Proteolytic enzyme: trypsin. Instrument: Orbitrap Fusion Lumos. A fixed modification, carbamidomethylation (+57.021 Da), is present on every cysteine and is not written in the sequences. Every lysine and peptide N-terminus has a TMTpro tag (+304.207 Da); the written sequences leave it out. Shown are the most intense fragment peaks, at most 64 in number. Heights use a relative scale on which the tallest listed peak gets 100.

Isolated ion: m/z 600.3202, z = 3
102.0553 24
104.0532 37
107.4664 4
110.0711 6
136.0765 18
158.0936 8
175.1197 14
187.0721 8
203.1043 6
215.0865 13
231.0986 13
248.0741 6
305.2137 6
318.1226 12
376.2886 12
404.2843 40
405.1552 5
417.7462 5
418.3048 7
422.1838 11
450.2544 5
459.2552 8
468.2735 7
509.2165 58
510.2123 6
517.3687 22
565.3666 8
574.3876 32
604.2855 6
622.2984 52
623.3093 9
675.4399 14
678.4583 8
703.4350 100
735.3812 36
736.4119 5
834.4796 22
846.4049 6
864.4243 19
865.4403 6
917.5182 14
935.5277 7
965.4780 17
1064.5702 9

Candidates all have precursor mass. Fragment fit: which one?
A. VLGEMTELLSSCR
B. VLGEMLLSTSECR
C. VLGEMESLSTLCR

A fits best.

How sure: 99%
Fragment annotation: 102.06 immonium E, 104.05 immonium M, 158.09 y1-NH3, 175.12 y1, 187.07 int. GE, 203.10 int. TE-CO, 231.10 int. TE, 305.21 whole tag, 318.12 y2-NH3, 376.29 a1, 404.28 b1, 405.16 y3-NH3, 422.18 y3, 509.22 y4, 517.37 b2, 574.39 b3, 604.29 y5-H2O, 622.30 y5, 675.44 a4, 703.44 b4, 735.38 y6, 834.48 b5, 846.40 y7-H2O, 864.42 y7, 917.52 b6-H2O, 935.53 b6, 965.48 y8, 1064.57 b7